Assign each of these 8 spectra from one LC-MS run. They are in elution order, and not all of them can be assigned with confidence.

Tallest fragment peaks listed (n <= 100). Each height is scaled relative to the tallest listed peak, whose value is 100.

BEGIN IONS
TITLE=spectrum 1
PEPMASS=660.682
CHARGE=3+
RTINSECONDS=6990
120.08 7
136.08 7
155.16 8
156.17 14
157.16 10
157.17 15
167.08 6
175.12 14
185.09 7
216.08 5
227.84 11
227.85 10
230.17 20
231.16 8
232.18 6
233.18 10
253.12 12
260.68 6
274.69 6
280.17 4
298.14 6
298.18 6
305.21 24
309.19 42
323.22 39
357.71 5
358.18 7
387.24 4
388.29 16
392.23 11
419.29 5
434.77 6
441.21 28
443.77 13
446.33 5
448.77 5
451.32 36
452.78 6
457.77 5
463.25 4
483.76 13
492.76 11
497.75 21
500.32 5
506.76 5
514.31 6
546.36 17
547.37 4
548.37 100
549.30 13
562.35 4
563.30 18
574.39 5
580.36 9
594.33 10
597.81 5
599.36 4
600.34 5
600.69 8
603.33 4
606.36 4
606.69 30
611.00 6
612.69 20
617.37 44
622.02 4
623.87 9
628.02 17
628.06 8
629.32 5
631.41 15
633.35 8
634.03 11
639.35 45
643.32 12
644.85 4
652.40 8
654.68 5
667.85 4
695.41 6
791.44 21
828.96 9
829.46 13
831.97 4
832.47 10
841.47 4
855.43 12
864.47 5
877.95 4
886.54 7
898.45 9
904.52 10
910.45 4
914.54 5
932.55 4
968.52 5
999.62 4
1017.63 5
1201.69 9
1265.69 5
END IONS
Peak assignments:
ion	m/z
b1++	231.16
y2++	274.69
internal PSI-H2O	280.17
internal PSI	298.18
intact tag	305.21
b3-H3PO4++	309.19
b4-H3PO4++	357.71
b3++	358.18
b5-H2O++	441.21
y1	451.32
b6-H3PO4++	457.77
b6-H2O++	497.75
b6++	506.76
b7-H3PO4++	514.31
y2	548.37
b7++	563.30
b8-H3PO4++	594.33
b3-H3PO4	617.37
p-H3PO4+++	628.02
y3-CH4SO	631.41
y8++	633.35
p-CH4SO+++	639.35
b8++	643.32
p-H2O+++	654.68
b9-H3PO4++	667.85
y3	695.41
y4-CH4SO	791.44
y4	855.43
y5-CH4SO	904.52
b6-H3PO4	914.54
y5	968.52
y8-CH4SO	1201.69
y8	1265.69
Best candidate: (+304.21)-RSS(+79.97)PSIIC(+57.02)M(+15.99)PK(+304.21) - 0.80; (+304.21)-RS(+79.97)SPSIIC(+57.02)M(+15.99)PK(+304.21) - 0.15

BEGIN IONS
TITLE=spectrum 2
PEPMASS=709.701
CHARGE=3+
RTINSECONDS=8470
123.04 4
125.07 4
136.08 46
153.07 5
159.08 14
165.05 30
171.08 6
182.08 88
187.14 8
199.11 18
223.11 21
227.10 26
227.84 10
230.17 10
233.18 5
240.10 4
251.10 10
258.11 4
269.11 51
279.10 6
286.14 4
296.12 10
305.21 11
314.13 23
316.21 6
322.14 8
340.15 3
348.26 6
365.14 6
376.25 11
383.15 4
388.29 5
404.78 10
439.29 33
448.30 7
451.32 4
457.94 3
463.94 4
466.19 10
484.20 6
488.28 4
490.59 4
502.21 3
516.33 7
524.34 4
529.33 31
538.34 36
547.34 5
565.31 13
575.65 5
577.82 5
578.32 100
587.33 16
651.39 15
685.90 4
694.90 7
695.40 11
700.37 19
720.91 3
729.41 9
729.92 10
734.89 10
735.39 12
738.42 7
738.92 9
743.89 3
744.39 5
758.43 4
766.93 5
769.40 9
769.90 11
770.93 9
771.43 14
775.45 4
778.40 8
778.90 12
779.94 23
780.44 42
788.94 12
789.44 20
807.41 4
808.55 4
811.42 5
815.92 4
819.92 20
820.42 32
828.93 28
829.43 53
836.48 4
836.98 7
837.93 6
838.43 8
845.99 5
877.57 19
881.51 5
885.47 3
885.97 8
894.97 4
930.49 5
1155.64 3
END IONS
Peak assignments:
ion	m/z
Y immonium	136.08
internal AS	159.08
y1	182.08
internal PT	199.11
internal PE	227.10
y2-H2O	251.10
y2	269.11
internal PES-H2O	296.12
intact tag	305.21
internal PES	314.13
y3-H2O	322.14
y3	340.15
a1	348.26
b1	376.25
b2++	404.78
b3-H3PO4++	439.29
b3++	488.28
internal PESST	502.21
b5-H3PO4++	538.34
b5-H2O++	578.32
b5++	587.33
b7-H3PO4++	651.39
b8-H3PO4++	694.90
b8-H3PO4++ 13C	695.40
b7++	700.37
b8-H2O++	734.89
b8-H2O++ 13C	735.39
b9-H3PO4++	738.42
b9-H3PO4++ 13C	738.92
b8++	743.89
b8++ 13C	744.39
b9-H2O++	778.40
b9-H2O++ 13C	778.90
b10-H3PO4++	788.94
b10-H3PO4++ 13C	789.44
b2	808.55
b10-H2O++	828.93
b10-H2O++ 13C	829.43
b10++	837.93
b10++ 13C	838.43
b3-H3PO4	877.57
b11-H2O++	885.47
b11-NH3++	885.97
b5-H2O	1155.64
Best candidate: (+304.21)-AK(+304.21)S(+79.97)PTPESSTIASY - 0.95

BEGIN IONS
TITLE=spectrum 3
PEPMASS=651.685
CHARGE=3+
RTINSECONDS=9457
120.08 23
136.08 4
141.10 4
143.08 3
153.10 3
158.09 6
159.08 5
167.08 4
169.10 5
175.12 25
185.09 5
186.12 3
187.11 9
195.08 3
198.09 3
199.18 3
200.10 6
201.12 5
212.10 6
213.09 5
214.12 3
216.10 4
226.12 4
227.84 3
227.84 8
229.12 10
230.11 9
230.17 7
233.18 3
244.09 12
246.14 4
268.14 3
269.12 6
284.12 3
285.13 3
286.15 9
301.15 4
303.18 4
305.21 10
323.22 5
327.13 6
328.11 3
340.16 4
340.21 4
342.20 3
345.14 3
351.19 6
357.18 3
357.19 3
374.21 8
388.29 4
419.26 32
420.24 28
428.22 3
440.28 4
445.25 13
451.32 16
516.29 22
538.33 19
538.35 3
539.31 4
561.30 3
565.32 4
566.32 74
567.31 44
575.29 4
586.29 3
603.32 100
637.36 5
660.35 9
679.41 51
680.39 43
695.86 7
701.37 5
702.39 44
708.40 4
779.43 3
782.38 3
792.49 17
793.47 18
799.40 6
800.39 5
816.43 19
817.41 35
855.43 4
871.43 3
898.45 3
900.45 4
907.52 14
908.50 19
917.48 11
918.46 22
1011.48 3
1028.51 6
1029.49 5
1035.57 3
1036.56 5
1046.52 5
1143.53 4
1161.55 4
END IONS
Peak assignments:
ion	m/z
F immonium	120.08
internal AA	143.08
y1-NH3	158.09
internal SA	159.08
internal VS-H2O	169.10
y1	175.12
internal VS	187.11
internal AQ	200.10
internal LD-CO	201.12
internal QT-H2O	212.10
internal AAA	214.12
internal DQ-CO	216.10
internal LD	229.12
internal QT	230.11
internal DQ	244.09
y2-NH3	286.15
internal SAAA	301.15
y2	303.18
intact tag	305.21
internal DQT-H2O	327.13
internal ILD	342.20
internal DQT	345.14
internal LDQ	357.18
y3-NH3	357.19
y3	374.21
b1	419.26
y4-NH3	428.22
y4	445.25
y5	516.29
a2	538.33
b2	566.32
y6-NH3	586.29
y6	603.32
b3	679.41
y7	702.39
b4	792.49
y8-H2O	799.40
y8-NH3	800.39
y8	817.41
y9-H2O	900.45
b5	907.52
y9	918.46
y10-H2O	1028.51
y10-NH3	1029.49
b6	1035.57
y10	1046.52
y11-H2O	1143.53
y11	1161.55
Best candidate: (+304.21)-NFILDQTN(+0.98)VSAAAQR - 0.98

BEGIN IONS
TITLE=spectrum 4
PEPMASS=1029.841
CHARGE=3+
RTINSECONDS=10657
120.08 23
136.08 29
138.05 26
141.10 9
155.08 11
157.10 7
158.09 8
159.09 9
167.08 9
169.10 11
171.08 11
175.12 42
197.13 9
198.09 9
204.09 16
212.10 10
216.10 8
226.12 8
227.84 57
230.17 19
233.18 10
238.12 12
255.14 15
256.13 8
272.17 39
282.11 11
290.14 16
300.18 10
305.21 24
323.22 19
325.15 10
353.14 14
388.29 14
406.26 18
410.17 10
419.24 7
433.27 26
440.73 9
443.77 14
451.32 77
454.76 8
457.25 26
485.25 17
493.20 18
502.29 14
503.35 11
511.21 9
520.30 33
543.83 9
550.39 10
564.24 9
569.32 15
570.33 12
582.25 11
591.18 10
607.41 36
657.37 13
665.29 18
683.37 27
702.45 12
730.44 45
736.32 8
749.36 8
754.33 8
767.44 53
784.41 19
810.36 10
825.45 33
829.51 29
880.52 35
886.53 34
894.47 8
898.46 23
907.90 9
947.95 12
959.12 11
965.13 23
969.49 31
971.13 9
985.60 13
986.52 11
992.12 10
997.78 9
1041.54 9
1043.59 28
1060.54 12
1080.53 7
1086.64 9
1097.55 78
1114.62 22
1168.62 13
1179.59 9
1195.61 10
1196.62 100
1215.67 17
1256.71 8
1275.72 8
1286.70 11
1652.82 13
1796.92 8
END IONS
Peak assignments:
ion	m/z
F immonium	120.08
y1-NH3	158.09
y1	175.12
internal GTG-H2O	198.09
internal GTG	216.10
internal TPG-H2O	238.12
y2-NH3	255.14
internal TPG	256.13
y2	272.17
intact tag	305.21
b1	433.27
y4	457.25
b2-H2O	502.29
b2	520.30
y5	570.33
y6	657.37
a4	702.45
b4	730.44
y8	825.45
b5	829.51
b6	886.53
y9-H3PO4	894.47
b7	985.60
y10-H3PO4	1041.54
b8	1086.64
b10-H2O	1256.71
Best candidate: (+304.21)-QSPLVGVTSTPGTGQSM(+15.99)FS(+79.97)PASIGQPR - 0.90

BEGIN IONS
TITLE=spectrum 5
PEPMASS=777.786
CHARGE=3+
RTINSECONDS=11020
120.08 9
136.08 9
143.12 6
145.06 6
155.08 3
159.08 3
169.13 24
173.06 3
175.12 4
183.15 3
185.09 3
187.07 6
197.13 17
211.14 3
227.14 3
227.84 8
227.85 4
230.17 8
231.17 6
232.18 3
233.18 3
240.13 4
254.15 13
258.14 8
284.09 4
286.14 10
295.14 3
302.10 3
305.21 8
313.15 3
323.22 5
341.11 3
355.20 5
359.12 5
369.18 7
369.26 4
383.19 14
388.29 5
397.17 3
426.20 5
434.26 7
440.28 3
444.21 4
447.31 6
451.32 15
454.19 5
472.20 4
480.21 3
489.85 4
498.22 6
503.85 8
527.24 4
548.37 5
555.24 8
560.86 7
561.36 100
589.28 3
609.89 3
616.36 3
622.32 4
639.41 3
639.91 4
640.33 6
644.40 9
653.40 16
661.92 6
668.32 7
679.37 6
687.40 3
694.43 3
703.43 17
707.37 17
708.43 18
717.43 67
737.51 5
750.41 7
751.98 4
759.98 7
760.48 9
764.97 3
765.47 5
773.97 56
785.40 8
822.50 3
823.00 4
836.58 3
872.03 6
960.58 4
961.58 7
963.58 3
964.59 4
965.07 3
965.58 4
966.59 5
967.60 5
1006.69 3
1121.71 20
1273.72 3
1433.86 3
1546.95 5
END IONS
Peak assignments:
ion	m/z
internal N(+0.98)G-CO	145.06
internal GE-CO	159.08
internal PV-CO	169.13
internal N(+0.98)G	173.06
internal LP-CO	183.15
internal PS	185.09
internal GE	187.07
internal PV	197.13
internal LP	211.14
y2	231.17
internal PVG	254.15
internal GEN(+0.98)-H2O	284.09
internal GLD	286.14
internal PSQ-H2O	295.14
internal GEN(+0.98)	302.10
intact tag	305.21
internal PSQ	313.15
internal GEN(+0.98)G	359.12
b1++	369.26
internal GLDP	383.19
b3++	447.31
internal PVGEN(+0.98)	498.22
b4++	503.85
internal PVGEN(+0.98)G	555.24
b5++	561.36
y6	589.28
b6++	609.89
b7-H2O++	644.40
b7++	653.40
b8-H2O++	708.43
b8++	717.43
b1	737.51
b9-H2O++	764.97
b9-NH3++	765.47
b9++	773.97
y8	785.40
b10++	822.50
b10++ 13C	823.00
b2	836.58
b11++	872.03
b13++	965.07
b4	1006.69
b5	1121.71
b8	1433.86
b9	1546.95
Best candidate: (+304.21)-K(+304.21)VGLDPSQLPVGEN(+0.98)GIV - 0.98

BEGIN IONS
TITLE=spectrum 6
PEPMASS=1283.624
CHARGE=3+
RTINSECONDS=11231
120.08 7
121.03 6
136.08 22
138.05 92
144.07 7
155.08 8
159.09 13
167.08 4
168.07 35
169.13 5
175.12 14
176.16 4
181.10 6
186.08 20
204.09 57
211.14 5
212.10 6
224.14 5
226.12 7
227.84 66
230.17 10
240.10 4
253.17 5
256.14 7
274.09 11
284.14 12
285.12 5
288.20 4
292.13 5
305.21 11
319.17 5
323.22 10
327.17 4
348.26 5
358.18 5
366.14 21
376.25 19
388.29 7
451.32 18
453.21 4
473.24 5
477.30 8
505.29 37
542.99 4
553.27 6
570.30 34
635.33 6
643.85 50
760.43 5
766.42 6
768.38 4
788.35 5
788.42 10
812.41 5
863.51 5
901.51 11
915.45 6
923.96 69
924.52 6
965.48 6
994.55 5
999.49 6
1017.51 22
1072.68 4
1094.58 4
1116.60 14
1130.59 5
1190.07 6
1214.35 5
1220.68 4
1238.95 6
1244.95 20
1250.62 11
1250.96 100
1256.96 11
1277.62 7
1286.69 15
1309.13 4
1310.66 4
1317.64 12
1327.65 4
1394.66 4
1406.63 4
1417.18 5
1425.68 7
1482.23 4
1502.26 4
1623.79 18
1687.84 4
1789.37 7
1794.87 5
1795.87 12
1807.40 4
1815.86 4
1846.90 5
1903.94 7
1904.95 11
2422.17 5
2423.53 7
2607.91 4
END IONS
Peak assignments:
ion	m/z
Y immonium	136.08
W immonium	159.09
y1	175.12
internal PGA	226.12
internal GAY	292.13
intact tag	305.21
y3	319.17
internal PSAA	327.17
a1	348.26
b1	376.25
a2	477.30
b2	505.29
y12++	643.85
a4	760.43
b4	788.42
b5	901.51
y18-NH3++	915.45
y18++	923.96
y19-H3PO4++	965.48
y10-H2O	999.49
y10	1017.51
b7	1116.60
y24-H3PO4++	1190.07
p-H3PO4+++	1250.62
p-H3PO4+++ 13C	1250.96
p-NH3+++	1277.62
y12	1286.69
y27-H3PO4++	1317.64
b16-H3PO4	1903.94
b16-H3PO4 13C	1904.95
Best candidate: (+304.21)-AEPWLSQPASGSAYAT(+79.97)PGAYGDIRPSAASWVGSR as its M+1 isotope - 0.85

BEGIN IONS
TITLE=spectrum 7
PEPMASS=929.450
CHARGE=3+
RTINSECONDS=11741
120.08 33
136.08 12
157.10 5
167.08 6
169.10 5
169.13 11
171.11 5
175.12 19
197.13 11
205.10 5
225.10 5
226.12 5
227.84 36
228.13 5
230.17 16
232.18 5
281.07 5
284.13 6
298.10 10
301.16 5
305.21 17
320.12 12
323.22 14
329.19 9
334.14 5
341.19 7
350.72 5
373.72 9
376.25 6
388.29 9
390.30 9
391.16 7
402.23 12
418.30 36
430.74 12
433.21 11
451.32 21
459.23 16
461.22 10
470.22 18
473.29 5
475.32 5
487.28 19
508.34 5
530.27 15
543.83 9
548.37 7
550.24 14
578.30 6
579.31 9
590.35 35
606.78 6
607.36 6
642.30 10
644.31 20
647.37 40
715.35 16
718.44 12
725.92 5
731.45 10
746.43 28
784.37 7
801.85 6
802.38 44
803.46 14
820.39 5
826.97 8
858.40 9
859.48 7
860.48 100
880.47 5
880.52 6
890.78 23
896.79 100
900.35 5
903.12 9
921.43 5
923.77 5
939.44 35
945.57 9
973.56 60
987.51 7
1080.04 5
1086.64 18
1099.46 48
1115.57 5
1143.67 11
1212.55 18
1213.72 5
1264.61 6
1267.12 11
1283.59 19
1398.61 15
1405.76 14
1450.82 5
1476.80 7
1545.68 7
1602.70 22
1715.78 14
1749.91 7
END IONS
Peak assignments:
ion	m/z
F immonium	120.08
internal GV	157.10
internal GI	171.11
y1	175.12
internal GF	205.10
internal HS	225.10
internal GGI	228.13
internal C(+57.02)H	298.10
y3-H3PO4	301.16
intact tag	305.21
internal GFD	320.12
internal FDA	334.14
a1	390.30
internal GFDA	391.16
b1	418.30
internal LGFD	433.21
y5-H3PO4	459.23
y10-H3PO4++	470.22
b2	475.32
y6-H3PO4	530.27
y11-H3PO4++	550.24
b3	590.35
y12-H3PO4++	606.78
y13-H3PO4++	642.30
y7-H3PO4	644.31
b4	647.37
y8-H3PO4	715.35
a5	718.44
b5	746.43
y16-H3PO4++	801.85
y9-H3PO4	802.38
b6	803.46
y17-H3PO4++	858.40
b7	860.48
p-H3PO4+++	896.79
y9	900.35
p-NH3+++	923.77
y10-H3PO4	939.44
a8	945.57
b8	973.56
b17++	987.51
b19++	1080.04
b9	1086.64
y11-H3PO4	1099.46
b20++	1115.57
b10	1143.67
y12-H3PO4	1212.55
y13-H3PO4	1283.59
y14-H3PO4	1398.61
b12	1405.76
b13	1476.80
y15-H3PO4	1545.68
y16-H3PO4	1602.70
y17-H3PO4	1715.78
b15	1749.91
Best candidate: (+304.21)-IGDGVGGILGFDALC(+57.02)HSANAGTGS(+79.97)R - 0.90; (+304.21)-IGDGVGGILGFDALC(+57.02)HSANAGT(+79.97)GSR - 0.10

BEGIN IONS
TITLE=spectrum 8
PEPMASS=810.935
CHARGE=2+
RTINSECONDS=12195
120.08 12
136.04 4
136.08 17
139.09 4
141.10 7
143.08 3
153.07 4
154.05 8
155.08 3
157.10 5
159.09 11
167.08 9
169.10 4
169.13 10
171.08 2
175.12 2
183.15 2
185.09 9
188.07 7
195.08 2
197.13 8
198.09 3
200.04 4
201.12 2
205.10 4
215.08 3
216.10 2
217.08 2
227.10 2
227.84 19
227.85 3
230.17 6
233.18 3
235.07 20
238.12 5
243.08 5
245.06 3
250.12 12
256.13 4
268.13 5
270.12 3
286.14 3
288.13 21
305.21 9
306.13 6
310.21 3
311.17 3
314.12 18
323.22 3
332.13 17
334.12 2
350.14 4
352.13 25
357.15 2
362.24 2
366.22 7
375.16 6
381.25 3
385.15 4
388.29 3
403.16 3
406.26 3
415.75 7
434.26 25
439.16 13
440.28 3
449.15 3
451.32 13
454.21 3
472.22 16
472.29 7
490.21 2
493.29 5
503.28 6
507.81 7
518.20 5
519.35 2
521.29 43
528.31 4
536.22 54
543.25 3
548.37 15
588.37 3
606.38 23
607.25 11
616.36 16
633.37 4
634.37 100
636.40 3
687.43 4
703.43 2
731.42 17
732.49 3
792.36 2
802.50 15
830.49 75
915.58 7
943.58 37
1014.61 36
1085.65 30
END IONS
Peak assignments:
ion	m/z
internal AP-CO	141.10
internal AA	143.08
internal PS-CO	157.10
W immonium	159.09
internal PS-H2O	167.08
internal AP	169.10
internal PV-CO	169.13
internal PS	185.09
internal PV	197.13
internal SL	201.12
y1	205.10
internal SM(+15.99)	235.07
internal APS-H2O	238.12
internal APS	256.13
y2-CH4SO	288.13
intact tag	305.21
internal LPV	310.21
internal PSM(+15.99)-H2O	314.12
internal PSM(+15.99)	332.13
y2-H2O	334.12
y2	352.13
y3-CH4SO	375.16
internal PVIA	381.25
internal APSM(+15.99)	403.16
a1	406.26
b1	434.26
y3	439.16
y4-CH4SO	472.22
a2	493.29
b2-H2O	503.28
y4-H2O	518.20
b2	521.29
y4	536.22
y5-CH4SO	543.25
a3	606.38
y5	607.25
b3-H2O	616.36
b3	634.37
a4	703.43
b4	731.42
a5	802.50
b5	830.49
a6	915.58
b6	943.58
b7	1014.61
b8	1085.65
Best candidate: (+304.21)-ESLPVIAAPSM(+15.99)W - 0.99

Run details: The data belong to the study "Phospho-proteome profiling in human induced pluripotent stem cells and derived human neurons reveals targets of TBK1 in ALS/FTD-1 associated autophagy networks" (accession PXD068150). Taxon: Homo sapiens. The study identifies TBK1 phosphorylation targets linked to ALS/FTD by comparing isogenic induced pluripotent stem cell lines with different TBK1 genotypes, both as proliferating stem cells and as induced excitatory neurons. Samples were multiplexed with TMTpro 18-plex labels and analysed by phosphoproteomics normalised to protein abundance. The sample: method: TMTpro 18-plex, Orbitrap HCD MS2. The proteins had been digested by trypsin. How were the ions fragmented? By HCD.